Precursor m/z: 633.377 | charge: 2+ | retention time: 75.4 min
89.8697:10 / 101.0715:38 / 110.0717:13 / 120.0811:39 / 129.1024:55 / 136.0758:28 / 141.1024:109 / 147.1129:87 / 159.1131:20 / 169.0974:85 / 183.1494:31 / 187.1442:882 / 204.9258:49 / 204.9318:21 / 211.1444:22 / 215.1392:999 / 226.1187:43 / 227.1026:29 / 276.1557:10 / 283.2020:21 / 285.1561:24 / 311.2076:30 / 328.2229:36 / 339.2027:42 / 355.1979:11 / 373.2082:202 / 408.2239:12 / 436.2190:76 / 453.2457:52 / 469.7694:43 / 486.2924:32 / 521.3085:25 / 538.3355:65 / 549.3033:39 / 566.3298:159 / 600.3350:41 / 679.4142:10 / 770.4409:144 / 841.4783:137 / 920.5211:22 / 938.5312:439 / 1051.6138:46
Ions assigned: y1 (147.1129), y2 (276.1557), y3 (373.2082), y4 (486.2924), y5 (600.3350), y7 (770.4409), y8 (841.4783), y9 (938.5312), y9²⁺ (469.7694), y10 (1051.6138), b2 (215.1392), b3 (328.2229), y1-H2O (129.1024), y3-H2O (355.1979), y9-H2O (920.5211), a2 (187.1442), PA-CO internal (141.1024), PA internal (169.0974), LP-CO internal (183.1494), LP internal (211.1444), PAG internal (226.1187), PE internal (227.1026), GLN internal (285.1561), LPAG internal (339.2027), PAGLN internal (453.2457), PAGLNL internal (566.3298)
Sequence: TLLPAGLNLPEK (confidence 99%)
Molecular formula: C58H100N14O17 | Order not shown by the fragments: T1-L2, G6-L7

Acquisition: Digest: trypsin. Data acquired on Q Exactive.